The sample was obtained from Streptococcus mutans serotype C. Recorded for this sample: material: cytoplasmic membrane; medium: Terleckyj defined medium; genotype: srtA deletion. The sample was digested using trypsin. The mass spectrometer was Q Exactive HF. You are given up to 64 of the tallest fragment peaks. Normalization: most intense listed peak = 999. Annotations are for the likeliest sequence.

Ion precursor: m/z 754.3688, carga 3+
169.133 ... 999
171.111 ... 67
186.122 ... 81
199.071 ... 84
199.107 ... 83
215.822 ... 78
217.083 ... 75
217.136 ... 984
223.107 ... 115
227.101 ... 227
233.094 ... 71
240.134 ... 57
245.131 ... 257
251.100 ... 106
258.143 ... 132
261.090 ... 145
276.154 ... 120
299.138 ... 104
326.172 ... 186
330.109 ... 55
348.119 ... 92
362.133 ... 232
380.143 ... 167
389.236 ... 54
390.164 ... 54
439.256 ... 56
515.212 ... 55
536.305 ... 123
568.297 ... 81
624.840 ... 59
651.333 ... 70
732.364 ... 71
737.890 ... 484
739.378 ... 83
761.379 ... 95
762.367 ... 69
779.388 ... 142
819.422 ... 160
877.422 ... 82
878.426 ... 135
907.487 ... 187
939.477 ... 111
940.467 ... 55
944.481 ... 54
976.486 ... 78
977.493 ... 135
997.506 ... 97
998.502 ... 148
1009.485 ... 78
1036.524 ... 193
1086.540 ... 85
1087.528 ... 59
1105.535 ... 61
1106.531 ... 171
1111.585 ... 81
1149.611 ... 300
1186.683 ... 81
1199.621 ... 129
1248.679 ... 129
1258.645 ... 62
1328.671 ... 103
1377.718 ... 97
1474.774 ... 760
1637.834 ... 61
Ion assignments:
276.154	y2 +EK
389.236	y3 +I
536.305	y4 +F
651.333	y5 +D
326.172	y5 2+
779.388	y6 +Q
907.487	y7 +K
1036.524	y8 +E
1149.611	y9 +L
1248.679	y10 +V
624.840	y10 2+
1377.718	y11 +E
1474.774	y12 +P
737.890	y12 2+
1637.834	y13 +Y
819.422	y13 2+
245.131	b2 +IM
258.143	y2-H2O
761.379	y6-H2O
762.367	y6-NH3
217.136	a2
199.107	PE-CO internal
223.107	SY-CO internal
227.101	PE internal
233.094	ME-CO internal
251.100	SY internal
261.090	ME internal
330.109	MES-H2O internal
348.119	MES internal
362.133	ESY-H2O internal
380.143	ESY internal
390.164	YPE internal
439.256	PEVL internal
568.297	PEVLE internal
Call: IMESYYPEVLEKQDFIEK
Confidence in the match: 90%
Mods: none
Chemical formula: C104H157N21O33S
Calculated mass: 2260.0973 Da
Mass error: -5.6 ppm
Intensity explained: 63%
Backbone bonds with an ion: 13 of 17
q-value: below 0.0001
Source protein: Alanine--tRNA ligase (alaS, Q8CWY0)
Residues: 337-354
Taxon: Streptococcus mutans
Precursor neutral mass: 2260.085 Da